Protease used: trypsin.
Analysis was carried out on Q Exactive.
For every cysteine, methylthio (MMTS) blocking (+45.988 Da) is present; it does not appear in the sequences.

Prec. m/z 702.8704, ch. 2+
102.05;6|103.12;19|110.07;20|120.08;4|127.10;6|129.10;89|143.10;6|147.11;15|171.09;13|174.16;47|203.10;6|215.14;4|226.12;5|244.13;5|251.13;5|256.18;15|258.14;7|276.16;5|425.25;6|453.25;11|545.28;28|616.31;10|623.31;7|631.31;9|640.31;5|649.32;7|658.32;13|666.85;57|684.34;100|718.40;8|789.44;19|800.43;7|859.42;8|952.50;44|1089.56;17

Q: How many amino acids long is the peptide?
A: It has 12 residues.

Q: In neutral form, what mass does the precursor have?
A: Computed: 1403.726 Da. Method: (m/z − 1.00728) × 2.

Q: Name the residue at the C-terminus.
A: Lysine, written K.

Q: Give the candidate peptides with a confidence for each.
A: TTLHYALSELEK
Conf.: 99%

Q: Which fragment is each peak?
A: [(129.10, "y1-18"), (952.50, "y8"), (545.28, "y9(2+)"), (110.07, "immonium H"), (789.44, "y7"), (1089.56, "y9"), (453.25, "b4"), (616.31, "b5"), (718.40, "y6"), (800.43, "b7"), (425.25, "a4"), (203.10, "b2"), (102.05, "immonium E"), (276.16, "y2")]

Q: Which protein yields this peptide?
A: Hypoxanthine-guanine phosphoribosyltransferase (HPT1, Q04178), residues 117 to 128.